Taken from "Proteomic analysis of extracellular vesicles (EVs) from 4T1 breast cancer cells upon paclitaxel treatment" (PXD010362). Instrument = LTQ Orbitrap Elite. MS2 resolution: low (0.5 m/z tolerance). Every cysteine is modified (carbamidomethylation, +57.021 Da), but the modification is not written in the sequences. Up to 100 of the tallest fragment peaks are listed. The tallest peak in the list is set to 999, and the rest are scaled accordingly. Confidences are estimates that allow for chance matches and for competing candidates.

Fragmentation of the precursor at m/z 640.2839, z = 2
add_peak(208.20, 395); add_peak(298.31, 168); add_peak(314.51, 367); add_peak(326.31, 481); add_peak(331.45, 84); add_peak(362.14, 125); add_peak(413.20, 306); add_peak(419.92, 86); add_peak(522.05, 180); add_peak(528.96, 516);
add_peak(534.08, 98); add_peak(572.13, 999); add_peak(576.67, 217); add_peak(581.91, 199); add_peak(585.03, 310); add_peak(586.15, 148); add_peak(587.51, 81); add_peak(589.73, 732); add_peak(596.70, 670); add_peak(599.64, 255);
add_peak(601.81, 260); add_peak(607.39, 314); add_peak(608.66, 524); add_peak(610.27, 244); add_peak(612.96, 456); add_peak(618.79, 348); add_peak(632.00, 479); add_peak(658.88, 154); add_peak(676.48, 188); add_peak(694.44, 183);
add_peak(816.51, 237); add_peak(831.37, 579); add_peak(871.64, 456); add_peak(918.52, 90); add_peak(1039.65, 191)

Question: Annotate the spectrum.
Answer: y5 607.39; y6 694.44; y7 831.37; y8 918.52; y10²⁺ 572.13; b3 362.14; y6-H2O 676.48

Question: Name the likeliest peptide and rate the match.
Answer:
- HSHSHSPM[Oxidation]STR 99%

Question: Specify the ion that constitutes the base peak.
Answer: The signal at m/z 572.13 is annotated y10²⁺: the last 10 residues (SHSHSPMSTR), charge 2+.

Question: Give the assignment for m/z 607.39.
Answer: That's y5 at m/z 607.39, in other words the last 5 residues (PMSTR), charge 1+.

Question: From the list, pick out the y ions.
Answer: y5, y6, y7, y8 and y10.

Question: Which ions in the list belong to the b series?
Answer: b3.